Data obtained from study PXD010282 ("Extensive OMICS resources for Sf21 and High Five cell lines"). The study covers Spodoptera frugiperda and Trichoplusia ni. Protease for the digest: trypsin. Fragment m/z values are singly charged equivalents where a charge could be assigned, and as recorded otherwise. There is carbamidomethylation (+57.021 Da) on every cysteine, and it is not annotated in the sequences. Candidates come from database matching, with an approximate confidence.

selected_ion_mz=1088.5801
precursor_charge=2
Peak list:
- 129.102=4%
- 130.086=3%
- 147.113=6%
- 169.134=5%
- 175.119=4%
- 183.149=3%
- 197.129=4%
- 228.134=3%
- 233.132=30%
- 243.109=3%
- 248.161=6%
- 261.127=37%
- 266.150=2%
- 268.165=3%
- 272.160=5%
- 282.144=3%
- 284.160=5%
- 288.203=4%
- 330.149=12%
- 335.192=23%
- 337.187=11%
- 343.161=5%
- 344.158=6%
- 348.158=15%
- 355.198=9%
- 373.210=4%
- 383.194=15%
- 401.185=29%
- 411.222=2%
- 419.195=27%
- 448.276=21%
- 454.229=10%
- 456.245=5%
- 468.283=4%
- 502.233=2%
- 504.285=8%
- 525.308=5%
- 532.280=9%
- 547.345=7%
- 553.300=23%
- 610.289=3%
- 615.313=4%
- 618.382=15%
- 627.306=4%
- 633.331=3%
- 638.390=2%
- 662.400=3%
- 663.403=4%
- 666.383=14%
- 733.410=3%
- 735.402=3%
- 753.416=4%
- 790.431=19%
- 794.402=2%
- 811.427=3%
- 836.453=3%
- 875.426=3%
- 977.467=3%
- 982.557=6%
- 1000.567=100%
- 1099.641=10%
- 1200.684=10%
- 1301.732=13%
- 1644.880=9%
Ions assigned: y(1) +K (147.113), y(2) +T (248.161), y(3) +S (335.192), y(4) +I (448.276), y(5) +V (547.345), y(6) +A (618.382), y(7) +D (733.410), y(8) +G (790.431), y(10) +PI (1000.567), y(11) +V (1099.641), y(12) +T (1200.684), y(13) +T (1301.732), y(16) +TNQ (1644.880), b(2) +M(+15.99)I (261.127), b(3) +S (348.158), b(4) +A (419.195), b(5) +I (532.280), b(6) +T (633.331), b(8) +NQ (875.426), y(1)-H2O (129.102), y(1)-NH3 (130.086), y(10)-H2O (982.557), b(2)-CH4SO (197.129), b(3)-CH4SO (284.160), b(3)-H2O (330.149), b(4)-CH4SO (355.198), b(4)-H2O (401.185), b(5)-CH4SO (468.283), b(6)-H2O (615.313), b(8)-CH4SO (811.427), a(2) (233.132), a(5) (504.285), internal-NQ (243.109), internal-PIG (268.165), internal-ISA (272.160), internal-GDAV (343.161), internal-TNQ (344.158), internal-SAIT (373.210), internal-PIGD (383.194), internal-PIGDA (454.229), internal-PIGDAV (553.300)
Plausible peptides:
  M(+15.99)ISAITNQTTVPIGDAVISTK - very strong, 99%
Formula: C93H162N24O33S
Mass error: -0.0 ppm
Bonds covered: 17 of 20
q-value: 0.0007
Neutral mass: 2175.146 Da
Residues the ladder does not order: M1-I2, N7-Q8, P12-I13